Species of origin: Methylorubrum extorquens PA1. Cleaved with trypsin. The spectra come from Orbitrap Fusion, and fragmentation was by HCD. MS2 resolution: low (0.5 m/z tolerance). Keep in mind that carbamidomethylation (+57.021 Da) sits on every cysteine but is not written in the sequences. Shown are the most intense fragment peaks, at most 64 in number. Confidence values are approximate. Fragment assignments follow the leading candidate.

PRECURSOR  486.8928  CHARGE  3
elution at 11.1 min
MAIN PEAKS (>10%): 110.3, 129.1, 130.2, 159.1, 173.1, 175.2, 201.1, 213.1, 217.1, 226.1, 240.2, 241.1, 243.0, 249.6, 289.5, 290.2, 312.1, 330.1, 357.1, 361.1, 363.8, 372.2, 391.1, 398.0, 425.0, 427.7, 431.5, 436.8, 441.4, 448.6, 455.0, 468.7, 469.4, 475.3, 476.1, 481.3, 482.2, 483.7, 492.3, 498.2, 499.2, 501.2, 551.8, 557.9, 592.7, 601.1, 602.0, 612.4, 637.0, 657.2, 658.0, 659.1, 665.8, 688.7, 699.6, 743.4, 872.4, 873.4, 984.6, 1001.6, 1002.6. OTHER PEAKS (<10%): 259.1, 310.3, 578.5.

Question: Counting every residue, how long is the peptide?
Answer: 12 residues in total.

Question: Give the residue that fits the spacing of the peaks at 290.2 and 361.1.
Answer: The gap equals 70.9 and corresponds to alanine (A), which has a residue mass of 71.0.

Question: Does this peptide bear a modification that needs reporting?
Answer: No, nothing to report.

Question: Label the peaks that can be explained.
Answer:
ion	m/z
y1	175.2
y2	290.2
y3	361.1
y4	498.2
y4^2	249.6
y5	612.4
y6	743.4
y6^2	372.2
y7	872.4
y7^2	436.8
y8	1001.6
y8^2	501.2
y9^2	557.9
y10^2	601.1
y11^2	665.8
b3^2	173.1
b2-H2O	240.2
b4-NH3	441.4
Imm-H	110.3
y4 iso1	499.2
y7 iso1	873.4
y8 iso1	1002.6

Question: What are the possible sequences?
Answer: KESIEEMNHADR [0.99]